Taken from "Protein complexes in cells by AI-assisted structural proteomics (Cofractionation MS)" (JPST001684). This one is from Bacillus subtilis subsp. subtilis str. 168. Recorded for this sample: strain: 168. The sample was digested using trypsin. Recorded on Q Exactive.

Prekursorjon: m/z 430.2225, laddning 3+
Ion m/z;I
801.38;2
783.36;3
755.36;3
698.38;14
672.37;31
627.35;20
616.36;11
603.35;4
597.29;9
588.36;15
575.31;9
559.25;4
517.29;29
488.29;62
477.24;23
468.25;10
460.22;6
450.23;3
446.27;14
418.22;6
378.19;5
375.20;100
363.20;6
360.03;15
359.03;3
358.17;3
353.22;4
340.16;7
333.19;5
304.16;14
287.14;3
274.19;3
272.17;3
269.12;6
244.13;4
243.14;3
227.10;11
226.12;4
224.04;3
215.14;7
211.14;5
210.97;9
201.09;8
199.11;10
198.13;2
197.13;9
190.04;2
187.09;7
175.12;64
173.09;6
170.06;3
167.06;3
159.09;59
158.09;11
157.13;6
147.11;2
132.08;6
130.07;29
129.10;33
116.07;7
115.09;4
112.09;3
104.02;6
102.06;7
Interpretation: ELKDEWLAER - 99%
Modified residues: none; Theoretical neutral mass: 1287.6459 Da; Precursor error: -0.2 ppm; Share of listed intensity explained: 49%; Backbone bonds with an ion: 5 of 9; From protein: 3D-(3,5/4)-trihydroxycyclohexane-1,2-dione hydrolase (iolD, P42415); Location: 371-380; Organism: Bacillus subtilis
Labelled peaks: 175.12: y1, 304.16: y2, 375.20: y3, 488.29: y4, 243.14: b2, 801.38: b6, 158.09: y1-NH3, 287.14: y2-NH3, 358.17: y3-NH3, 353.22: b3-H2O, 468.25: b4-H2O, 597.29: b5-H2O, 783.36: b6-H2O, 102.06: a1, 215.14: a2, 173.09: internal AE-CO, 201.09: internal AE, 244.13: internal KD, 559.25: internal KDEW, 112.09: R-NH3 immonium, 159.09: W immonium